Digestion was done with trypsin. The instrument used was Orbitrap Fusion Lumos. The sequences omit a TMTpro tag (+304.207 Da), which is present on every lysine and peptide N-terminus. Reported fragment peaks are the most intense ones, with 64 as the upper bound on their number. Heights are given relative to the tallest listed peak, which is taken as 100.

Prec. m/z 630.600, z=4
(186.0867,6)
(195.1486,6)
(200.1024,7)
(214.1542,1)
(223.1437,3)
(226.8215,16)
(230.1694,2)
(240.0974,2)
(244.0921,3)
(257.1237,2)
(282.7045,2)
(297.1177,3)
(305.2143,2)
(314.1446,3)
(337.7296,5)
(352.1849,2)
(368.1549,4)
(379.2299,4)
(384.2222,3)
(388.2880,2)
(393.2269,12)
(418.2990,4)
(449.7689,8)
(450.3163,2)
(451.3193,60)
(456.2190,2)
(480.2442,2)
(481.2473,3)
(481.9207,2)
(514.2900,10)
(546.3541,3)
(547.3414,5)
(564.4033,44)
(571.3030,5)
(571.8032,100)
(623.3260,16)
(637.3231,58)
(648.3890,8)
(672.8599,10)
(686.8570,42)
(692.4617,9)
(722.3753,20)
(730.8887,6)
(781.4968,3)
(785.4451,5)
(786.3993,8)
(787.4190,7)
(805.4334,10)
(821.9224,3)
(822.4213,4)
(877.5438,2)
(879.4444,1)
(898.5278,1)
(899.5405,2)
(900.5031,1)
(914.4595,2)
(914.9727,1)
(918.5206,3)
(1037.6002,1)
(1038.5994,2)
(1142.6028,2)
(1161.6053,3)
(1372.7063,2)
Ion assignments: 451.3193 y1, 564.4033 y2, 282.7045 y2++, 692.4617 y3, 877.5438 y5, 418.2990 b1, 547.3414 b2, 648.3890 b3, 785.4451 b4, 393.2269 b4++, 898.5278 b5, 449.7689 b5++, 514.2900 b6++, 1142.6028 b7, 571.8032 b7++, 637.3231 b8++, 1372.7063 b9, 686.8570 b9++, 722.3753 b10++, 786.3993 b11++, 821.9224 b12++, 914.4595 b14++, 384.2222 b4-H2O++, 186.0867 AN internal, 200.1024 AQ internal, 257.1237 ANA internal, 314.1446 QAN internal, 368.1549 ETH internal, 305.2143 tag ion, 822.4213 b12++ iso1
Best match: IETHLEDMVAQANAQLK
ID confidence: 99%
PTMs: only the fixed ones; Intensity explained: 76%